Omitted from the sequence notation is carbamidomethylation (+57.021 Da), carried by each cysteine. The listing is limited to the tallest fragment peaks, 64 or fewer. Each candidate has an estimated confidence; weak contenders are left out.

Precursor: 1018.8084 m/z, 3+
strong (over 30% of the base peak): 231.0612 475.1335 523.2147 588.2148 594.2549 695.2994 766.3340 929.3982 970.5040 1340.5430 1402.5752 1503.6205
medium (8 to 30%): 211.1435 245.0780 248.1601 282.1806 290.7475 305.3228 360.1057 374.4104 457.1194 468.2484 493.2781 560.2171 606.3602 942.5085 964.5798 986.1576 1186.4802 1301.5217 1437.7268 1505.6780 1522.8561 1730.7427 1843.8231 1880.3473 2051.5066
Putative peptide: N(deam)DEDIPLAAGTILNITTDEQYATACDTK (confidence 0.95)
Intensity explained: 71%
Cleavages seen: 15 of 27
Neutral mass: 3053.403 Da
Fragment assignments: y2 at 248.1601 | y4 at 523.2147 | y5 at 594.2549 | y6 at 695.2994 | y7 at 766.3340 | y8 at 929.3982 | y11 at 1301.5217 | y12 at 1402.5752 | y13 at 1503.6205 | y15 at 1730.7427 | y16 at 1843.8231 | b2 at 231.0612 | b3 at 360.1057 | b4 at 475.1335 | b5 at 588.2148 | b4-H2O at 457.1194 | a5 at 560.2171 | internal IP at 211.1435 | internal DE at 245.0780 | internal PLA at 282.1806

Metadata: Derived from Verticillium dahliae JR2. Conditions of this sample: strain: JR2; material: mycelium; medium: potato dextrose medium; time: 72 h growth; extract: GFP-Trap affinity pull-down. Peptides were generated by digestion with trypsin. Data acquired on Q Exactive HF. Fragment peaks have been charge-reduced to 1+ wherever their charge could be determined.